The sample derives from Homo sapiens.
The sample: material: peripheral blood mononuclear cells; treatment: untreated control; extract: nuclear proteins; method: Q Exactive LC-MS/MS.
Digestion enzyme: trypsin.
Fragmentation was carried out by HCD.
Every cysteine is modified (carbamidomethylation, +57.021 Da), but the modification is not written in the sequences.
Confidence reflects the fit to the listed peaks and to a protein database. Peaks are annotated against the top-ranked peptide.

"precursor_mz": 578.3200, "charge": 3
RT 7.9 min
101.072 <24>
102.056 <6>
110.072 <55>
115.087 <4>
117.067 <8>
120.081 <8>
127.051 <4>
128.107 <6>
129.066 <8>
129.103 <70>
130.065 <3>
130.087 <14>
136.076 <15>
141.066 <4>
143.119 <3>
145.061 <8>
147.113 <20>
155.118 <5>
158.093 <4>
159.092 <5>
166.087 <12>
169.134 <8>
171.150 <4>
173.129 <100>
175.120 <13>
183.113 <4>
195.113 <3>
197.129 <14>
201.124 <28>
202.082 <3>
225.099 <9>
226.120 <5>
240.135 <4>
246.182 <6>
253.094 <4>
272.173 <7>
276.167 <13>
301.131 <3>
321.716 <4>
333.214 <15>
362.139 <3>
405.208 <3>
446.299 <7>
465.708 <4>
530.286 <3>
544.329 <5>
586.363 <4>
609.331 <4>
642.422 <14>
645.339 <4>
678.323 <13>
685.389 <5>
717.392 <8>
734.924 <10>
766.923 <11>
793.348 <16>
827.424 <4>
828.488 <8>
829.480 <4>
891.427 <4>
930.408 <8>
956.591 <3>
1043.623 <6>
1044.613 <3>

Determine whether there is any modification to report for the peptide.
Yes: oxidation on M4.

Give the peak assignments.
[(173.129, "a2"), (129.103, "y1-H2O"), (201.124, "b2"), (147.113, "y1"), (333.214, "y3"), (130.087, "y1-NH3"), (642.422, "y6"), (766.923, "y14²⁺"), (734.924, "y14-CH4SO²⁺"), (828.488, "y8"), (717.392, "y13²⁺"), (446.299, "y4"), (246.182, "y2"), (102.056, "immonium E"), (1043.623, "y10"), (685.389, "y13-CH4SO²⁺"), (183.113, "b2-H2O"), (586.363, "y11²⁺"), (321.716, "y6²⁺"), (956.591, "y9"), (362.139, "int. VM(ox)D")]

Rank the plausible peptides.
TVVM(ox)DKSKGEPVISVK
Match confidence: 99%
Alternatives: none found

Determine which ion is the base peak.
m/z 173.129 represents a2, namely the first 2 residues (TV), charge 1+, minus CO.